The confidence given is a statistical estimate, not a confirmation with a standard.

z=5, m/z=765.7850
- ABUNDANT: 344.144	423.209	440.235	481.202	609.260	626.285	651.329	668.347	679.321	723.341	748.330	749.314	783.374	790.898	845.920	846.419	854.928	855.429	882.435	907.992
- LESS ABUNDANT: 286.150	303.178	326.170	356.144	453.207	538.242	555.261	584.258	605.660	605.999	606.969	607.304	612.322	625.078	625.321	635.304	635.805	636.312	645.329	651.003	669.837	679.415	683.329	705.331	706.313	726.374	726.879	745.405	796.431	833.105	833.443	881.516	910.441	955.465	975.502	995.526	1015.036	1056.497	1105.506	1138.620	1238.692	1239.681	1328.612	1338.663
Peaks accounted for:
* 584.258 = b(11)-17^2+
* 605.660 = y(17)^3+
* 605.999 = y(17)^3+ M+1
* 745.405 = y(14)^2+
* 796.431 = y(7)
* 833.105 = y(23)^3+
* 833.443 = y(23)^3+ M+1
* 907.992 = y(17)^2+
* 910.441 = b(8)-18
* 1015.036 = y(19)^2+
* 1056.497 = b(10)
* 1138.620 = y(11)
* 1239.681 = y(12)
* 1328.612 = b(13)
ID: SLSM[Oxidation]WHGLGAQGSPEELDVPLDLHTAASIGQHEVVK
Probability: 60%
Other possibilities: none
Measured neutral mass: 3823.889 Da

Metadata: This one is from Mus musculus. Protease used: trypsin. MS/MS acquired on Q Exactive Plus.